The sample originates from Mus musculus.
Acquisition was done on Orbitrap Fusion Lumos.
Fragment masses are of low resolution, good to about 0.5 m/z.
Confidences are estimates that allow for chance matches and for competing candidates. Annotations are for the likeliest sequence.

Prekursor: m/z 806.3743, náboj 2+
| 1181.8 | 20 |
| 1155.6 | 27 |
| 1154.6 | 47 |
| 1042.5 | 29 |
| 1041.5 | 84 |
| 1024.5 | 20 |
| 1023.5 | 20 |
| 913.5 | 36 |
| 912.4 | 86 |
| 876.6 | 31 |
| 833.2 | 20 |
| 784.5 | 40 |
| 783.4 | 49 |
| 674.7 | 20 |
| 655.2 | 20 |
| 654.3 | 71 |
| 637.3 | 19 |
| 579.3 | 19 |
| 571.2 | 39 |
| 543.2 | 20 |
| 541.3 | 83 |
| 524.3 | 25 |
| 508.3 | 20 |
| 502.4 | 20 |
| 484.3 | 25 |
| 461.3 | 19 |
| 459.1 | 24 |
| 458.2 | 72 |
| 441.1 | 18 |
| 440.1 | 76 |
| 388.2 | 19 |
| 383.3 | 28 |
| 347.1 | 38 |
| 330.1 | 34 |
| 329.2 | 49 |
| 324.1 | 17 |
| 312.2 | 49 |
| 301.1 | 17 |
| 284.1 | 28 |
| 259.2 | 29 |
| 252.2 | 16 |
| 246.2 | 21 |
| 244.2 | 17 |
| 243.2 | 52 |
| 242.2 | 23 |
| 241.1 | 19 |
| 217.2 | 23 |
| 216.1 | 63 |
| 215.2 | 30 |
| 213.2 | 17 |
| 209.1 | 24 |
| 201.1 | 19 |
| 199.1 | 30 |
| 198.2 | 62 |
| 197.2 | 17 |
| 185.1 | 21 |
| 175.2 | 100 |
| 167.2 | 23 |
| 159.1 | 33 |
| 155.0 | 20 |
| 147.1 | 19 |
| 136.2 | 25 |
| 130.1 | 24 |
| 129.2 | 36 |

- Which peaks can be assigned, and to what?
  175.2 -> y(1); 215.2 -> a(2); 243.2 -> b(2); 312.2 -> y(2); 383.3 -> y(3); 440.1 -> b(4)-18; 458.2 -> b(4); 459.1 -> b(4) isotope; 484.3 -> y(4); 524.3 -> y(5)-17; 541.3 -> y(5); 543.2 -> a(5); 571.2 -> b(5); 637.3 -> y(6)-17; 654.3 -> y(6); 655.2 -> y(6) isotope; 783.4 -> y(7); 912.4 -> y(8); 913.5 -> y(8) isotope; 1023.5 -> y(9)-18; 1041.5 -> y(9); 1042.5 -> y(9) isotope; 1154.6 -> y(10); 1155.6 -> y(10) isotope

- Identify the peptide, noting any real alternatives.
  [-17.0265]-QMSQLEEELGTAHR
Posterior probability: 99%

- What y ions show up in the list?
  y1, y2, y3, y4, y5, y6, y7, y8, y9 and y10.